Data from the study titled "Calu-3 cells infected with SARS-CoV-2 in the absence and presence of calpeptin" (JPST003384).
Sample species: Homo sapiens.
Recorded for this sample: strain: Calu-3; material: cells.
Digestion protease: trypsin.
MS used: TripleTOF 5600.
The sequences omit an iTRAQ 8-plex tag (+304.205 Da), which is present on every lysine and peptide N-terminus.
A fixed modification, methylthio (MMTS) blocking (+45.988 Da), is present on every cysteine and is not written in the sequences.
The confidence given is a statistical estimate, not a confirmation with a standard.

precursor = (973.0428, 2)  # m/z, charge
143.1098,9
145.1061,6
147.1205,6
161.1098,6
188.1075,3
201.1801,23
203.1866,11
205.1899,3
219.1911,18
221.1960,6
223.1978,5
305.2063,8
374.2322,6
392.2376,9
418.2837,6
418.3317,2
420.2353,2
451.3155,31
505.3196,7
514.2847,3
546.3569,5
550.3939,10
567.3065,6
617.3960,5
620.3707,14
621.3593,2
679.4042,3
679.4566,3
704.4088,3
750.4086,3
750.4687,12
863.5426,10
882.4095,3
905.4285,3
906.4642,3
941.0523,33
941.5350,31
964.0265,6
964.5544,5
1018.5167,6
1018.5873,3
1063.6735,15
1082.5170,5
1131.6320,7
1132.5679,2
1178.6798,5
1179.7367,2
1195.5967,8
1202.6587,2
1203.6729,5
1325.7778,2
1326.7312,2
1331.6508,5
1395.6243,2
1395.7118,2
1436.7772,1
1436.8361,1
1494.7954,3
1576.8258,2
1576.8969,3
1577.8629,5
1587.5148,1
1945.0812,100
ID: SLDM[Oxidation]DSIIAEVK - 0.99
Modified residues: oxidation on M4 | Molecular formula: C70[13C]14H145N19[15N]2O28S | Calculated monoisotopic mass: 1944.0699 Da | Cleavages seen: 8 of 11 | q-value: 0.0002 | Protein: Keratin, type II cytoskeletal 8 (KRT8, P05787) | Residues: 253-264 | Measured neutral mass: 1944.071 Da | Stretches of unproven order: D3-M4, S6-I7, A9-E10
Peak identities:
m/z 451.32: y1
m/z 550.39: y2
m/z 750.47: y4
m/z 863.54: y5
m/z 1063.67: y7
m/z 1178.68: y8
m/z 392.24: b1
m/z 505.32: b2
m/z 882.41: b5
m/z 1082.52: b7
m/z 1195.60: b8
m/z 1395.71: b10
m/z 1494.80: b11
m/z 964.03: precursor-H2O^2+